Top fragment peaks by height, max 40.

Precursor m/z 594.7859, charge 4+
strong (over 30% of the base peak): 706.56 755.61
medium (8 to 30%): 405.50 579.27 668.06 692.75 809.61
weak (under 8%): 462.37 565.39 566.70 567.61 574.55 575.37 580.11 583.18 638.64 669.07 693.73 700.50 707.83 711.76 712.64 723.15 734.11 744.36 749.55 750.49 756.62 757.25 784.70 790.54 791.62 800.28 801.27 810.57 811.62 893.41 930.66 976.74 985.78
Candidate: LM[+15.9949]DSEWSKPEYGKPFVFGDK (very strong, 99%)
Calculated monoisotopic mass: 2375.1144 Da
Explained intensity: 26%
Neutral mass: 2375.114 Da
Residues whose order the peaks leave open: L1-D3, S4-K8, P9-E10, Y11-K13, P14-K20
Assigned peaks:
mz,ion
579.27,y10++
692.75,y12++
668.06,y17+++
809.61,y7
405.50,y7++
810.57,y7 isotope

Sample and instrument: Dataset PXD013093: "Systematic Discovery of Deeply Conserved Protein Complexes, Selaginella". The sample was obtained from Selaginella moellendorffii. Experimental condition: run type: fraction series; material: green tissue; extract: native protein extract, size exclusion chromatography; fraction: SEC fraction 26. The protein sample was treated with trypsin for digestion. Instrument for these spectra: Orbitrap Fusion Lumos. Low-resolution MS/MS; allow 0.5 m/z on fragment masses.